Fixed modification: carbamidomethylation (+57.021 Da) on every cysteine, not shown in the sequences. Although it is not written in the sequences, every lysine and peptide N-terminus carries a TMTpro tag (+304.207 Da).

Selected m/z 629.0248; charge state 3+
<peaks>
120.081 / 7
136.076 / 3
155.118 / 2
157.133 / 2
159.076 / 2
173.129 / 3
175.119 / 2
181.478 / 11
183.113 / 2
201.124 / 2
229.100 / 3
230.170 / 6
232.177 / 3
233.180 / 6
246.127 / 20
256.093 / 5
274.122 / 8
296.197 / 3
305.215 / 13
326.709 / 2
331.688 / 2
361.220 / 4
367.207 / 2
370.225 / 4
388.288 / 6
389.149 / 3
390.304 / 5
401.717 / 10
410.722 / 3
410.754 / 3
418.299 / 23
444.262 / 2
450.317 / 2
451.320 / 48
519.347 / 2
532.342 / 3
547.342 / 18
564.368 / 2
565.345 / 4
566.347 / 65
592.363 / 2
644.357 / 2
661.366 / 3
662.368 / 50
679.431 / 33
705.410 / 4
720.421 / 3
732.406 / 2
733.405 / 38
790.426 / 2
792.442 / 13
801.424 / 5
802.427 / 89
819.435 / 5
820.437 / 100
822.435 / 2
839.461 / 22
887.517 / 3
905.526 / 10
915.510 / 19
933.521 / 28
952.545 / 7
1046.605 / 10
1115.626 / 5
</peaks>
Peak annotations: b5 (820.437) | b5-18 (802.427) | y2 (566.347) | b3 (662.368) | y1 (451.320) | b4 (733.405) | y3 (679.431) | b6 (933.521) | b1 (418.299) | y4 (839.461) | int LC-28 (246.127) | b6-18 (915.510) | b2 (547.342) | intact tag (305.215) | a5 (792.442) | b7 (1046.605) | a6 (905.526) | int LC (274.122) | y5 (952.545) | a1 (390.304) | a4 (705.410) | int CLD (389.149) | int SI-28 (173.129) | int SI (201.124) | b3-18 (644.357) | int SI-18 (183.113) | y4-17 (822.435) | a2 (519.347) | int AS (159.076)
Peptide matches:
* LEDASILCLDK: 99%
Modified residues: only the fixed ones
Elemental formula: C70[13C]14H143N15[15N]4O26S
Calculated monoisotopic mass: 1884.0523 Da
Bond coverage: 10 of 10
Order not fixed by the main ion series: none

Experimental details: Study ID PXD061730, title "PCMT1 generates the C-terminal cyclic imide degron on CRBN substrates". Organisms in this study: Homo sapiens and Mus musculus. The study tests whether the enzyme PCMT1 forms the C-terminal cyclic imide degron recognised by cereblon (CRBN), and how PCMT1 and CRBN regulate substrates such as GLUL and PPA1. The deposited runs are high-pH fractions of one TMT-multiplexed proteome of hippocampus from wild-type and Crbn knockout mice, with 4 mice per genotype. Sample details: run type: fraction series; material: hippocampus; tmt channels: wild type and Crbn knockout mice (4 each); fraction: 7. Proteins were subjected to digestion with trypsin. The peptide ions were fragmented by HCD; the mass spectrometer was Orbitrap Eclipse.